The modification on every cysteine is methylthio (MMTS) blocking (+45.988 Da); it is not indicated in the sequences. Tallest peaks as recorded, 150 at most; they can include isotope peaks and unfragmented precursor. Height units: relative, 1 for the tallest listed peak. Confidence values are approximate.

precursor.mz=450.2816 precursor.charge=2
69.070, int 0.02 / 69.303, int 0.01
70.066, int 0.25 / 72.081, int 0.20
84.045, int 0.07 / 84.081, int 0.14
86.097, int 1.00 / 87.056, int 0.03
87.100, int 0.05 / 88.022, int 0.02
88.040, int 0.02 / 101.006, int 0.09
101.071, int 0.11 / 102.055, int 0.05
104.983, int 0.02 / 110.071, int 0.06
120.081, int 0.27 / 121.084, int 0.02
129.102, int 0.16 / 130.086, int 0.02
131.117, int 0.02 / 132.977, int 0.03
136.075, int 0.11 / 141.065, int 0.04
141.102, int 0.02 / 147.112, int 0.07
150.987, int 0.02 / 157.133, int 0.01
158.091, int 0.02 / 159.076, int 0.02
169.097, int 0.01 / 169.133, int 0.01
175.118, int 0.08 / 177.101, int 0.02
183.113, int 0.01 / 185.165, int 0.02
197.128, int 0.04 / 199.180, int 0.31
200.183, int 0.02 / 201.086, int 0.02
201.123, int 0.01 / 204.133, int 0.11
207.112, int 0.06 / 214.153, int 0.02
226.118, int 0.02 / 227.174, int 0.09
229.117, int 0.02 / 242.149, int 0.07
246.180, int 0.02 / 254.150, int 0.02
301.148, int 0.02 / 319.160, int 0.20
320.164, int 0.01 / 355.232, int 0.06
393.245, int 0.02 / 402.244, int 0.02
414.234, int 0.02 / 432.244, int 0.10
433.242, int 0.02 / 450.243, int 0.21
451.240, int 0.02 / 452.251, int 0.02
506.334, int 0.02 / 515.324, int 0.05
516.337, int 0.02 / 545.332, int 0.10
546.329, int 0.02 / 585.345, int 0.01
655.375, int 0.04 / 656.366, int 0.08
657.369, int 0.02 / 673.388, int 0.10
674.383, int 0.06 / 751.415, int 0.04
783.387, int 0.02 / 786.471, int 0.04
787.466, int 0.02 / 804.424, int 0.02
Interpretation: ILQILN(+0.98)GK (prob. 99%)
Modified residues: deamidation on N6; Chemical formula: C41H74N10O12; Precursor error: -0.1 ppm; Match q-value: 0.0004; Source protein: Probable ATP-dependent permease (ADP1, P25371); Precursor neutral mass: 898.549 Da
Peak labels: 84.045 immonium Q-17, 84.081 immonium K-17, 86.097 immonium L/I, 87.100 immonium L/I isotope, 101.071 immonium Q, 129.102 y1-18, 130.086 y1-17, 147.112 y1, 199.180 a2, 200.183 a2 isotope, 201.123 internal-LN(+0.98)-28, 204.133 y2, 214.153 internal-LQ-28, 227.174 b2, 229.117 internal-LN(+0.98), 242.149 internal-LQ, 301.148 y3-18, 319.160 y3, 320.164 y3 isotope, 355.232 b3, 414.234 y4-18, 432.244 y4, 545.332 y5, 656.366 y6-17, 657.369 y6-17 isotope, 673.388 y6, 786.471 y7

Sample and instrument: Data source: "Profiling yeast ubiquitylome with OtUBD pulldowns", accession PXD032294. Species sampled: Saccharomyces cerevisiae. Conditions of this sample: material: whole cell lysate, affinity pulldown eluate; medium: YPD; time: mid-exponential phase. Digested with trypsin. Run on Q Exactive.